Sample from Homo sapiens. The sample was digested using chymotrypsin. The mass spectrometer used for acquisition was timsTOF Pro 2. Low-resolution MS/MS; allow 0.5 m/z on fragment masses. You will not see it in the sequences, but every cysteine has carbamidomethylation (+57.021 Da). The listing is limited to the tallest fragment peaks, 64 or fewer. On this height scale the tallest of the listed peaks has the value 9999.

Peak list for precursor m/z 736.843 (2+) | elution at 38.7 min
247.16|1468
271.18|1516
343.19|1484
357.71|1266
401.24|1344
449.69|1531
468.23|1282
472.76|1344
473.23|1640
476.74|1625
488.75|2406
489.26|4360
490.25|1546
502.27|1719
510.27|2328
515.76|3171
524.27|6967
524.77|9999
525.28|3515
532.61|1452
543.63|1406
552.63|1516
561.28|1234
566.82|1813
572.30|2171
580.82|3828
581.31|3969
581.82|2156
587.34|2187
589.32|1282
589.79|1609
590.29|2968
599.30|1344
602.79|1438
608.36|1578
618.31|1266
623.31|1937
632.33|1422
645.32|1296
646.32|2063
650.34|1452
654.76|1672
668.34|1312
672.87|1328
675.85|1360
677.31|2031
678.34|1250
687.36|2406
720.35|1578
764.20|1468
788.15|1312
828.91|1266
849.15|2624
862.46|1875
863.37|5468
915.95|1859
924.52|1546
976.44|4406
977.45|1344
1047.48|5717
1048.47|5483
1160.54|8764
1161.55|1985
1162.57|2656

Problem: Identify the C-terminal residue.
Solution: Y, that is, tyrosine.

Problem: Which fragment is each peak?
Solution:
677.31: b6
863.37: b8
976.44: b9
1047.48: b10
524.27: b10^2
1160.54: b11
580.82: b11^2
502.27: a5
977.45: b9 iso1
1161.55: b11 iso1

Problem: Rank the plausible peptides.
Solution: DNRGSFGELALMY 0.98

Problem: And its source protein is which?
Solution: cAMP-dependent protein kinase type II-alpha regulatory subunit (PRKAR2A, P13861), residues 201 to 213 (shared; other genes: 1).

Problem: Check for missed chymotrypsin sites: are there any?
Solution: Number missed: 3, directly after F6, L9 and L11.

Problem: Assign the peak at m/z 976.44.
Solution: m/z 976.44 represents b9, namely the first 9 residues (DNRGSFGEL), charge 1+.